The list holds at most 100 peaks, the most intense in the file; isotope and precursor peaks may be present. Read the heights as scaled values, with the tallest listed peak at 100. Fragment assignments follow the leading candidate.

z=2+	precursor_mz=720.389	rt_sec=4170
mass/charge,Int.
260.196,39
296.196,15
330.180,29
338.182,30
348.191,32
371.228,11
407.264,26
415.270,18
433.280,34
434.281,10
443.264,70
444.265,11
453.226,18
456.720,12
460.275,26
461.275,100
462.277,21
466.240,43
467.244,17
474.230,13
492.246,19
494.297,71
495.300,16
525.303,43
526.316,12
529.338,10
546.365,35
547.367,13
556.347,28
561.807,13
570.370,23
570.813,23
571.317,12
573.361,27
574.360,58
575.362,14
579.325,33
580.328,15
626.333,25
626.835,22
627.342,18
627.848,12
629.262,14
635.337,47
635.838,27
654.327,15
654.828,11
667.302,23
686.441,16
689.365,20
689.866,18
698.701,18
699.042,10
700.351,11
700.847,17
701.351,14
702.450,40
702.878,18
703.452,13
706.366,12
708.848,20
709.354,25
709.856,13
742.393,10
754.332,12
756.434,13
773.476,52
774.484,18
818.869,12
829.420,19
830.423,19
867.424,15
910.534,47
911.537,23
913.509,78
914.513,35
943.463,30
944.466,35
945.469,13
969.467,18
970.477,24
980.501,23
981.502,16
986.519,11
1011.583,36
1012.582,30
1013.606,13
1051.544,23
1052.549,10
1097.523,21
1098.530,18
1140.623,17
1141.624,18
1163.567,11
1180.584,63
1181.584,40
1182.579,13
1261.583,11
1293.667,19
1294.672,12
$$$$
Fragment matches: y2 at 260.196, y4 at 460.275, y5 at 573.361, y6 at 686.441, y7 at 773.476, y8 at 910.534, y9 at 1011.583, y10 at 1140.623, y10++ at 570.813, y11++ at 635.337, b6 at 667.302, b7 at 754.332, b8 at 867.424, b9 at 980.501, b10 at 1051.544, b11 at 1180.584, b12 at 1293.667, y3-H2O at 371.228, y10-H2O++ at 561.807, y11-H2O++ at 626.333, int HSL at 338.182, y10++ iso1 at 571.317, y11-H2O++ iso1 at 626.835, y11-H2O++ iso2 at 627.342, y11-H2O++ iso3 at 627.848, y11++ iso1 at 635.838, y7 iso1 at 774.484, y8 iso1 at 911.537, b9 iso1 at 981.502, y9 iso1 at 1012.582, b10 iso1 at 1052.549, y10 iso1 at 1141.624, b11 iso1 at 1181.584, b11 iso2 at 1182.579, b12 iso1 at 1294.672
Rank 1: GLEETHSLLAEIK
Estimated confidence: 0.99
Elemental formula: C63H106N16O22
Calculated mass: 1438.7668 Da
Explained intensity: 36%
Bond coverage: 11 of 12
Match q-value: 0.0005
Residues the ladder does not order: G1-L2

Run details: The study develops a proteomic stable isotope probing method that identifies and quantifies 15N incorporation into thousands of proteins from microbial community samples. It was validated with acid mine drainage biofilm standards of known 15N enrichment and then used to follow 15N flow from established into regrowing biofilms over time. These runs are repeat injections of one dynamic SIP sample at the first time point. Experimental condition: organism: acid mine drainage microbial community; material: biofilm; time: time point 0; setting: laboratory bioreactor, 40 °C, aerobic. Protease used: trypsin. Fragment spectra were generated by CID and measured on LTQ Orbitrap Velos.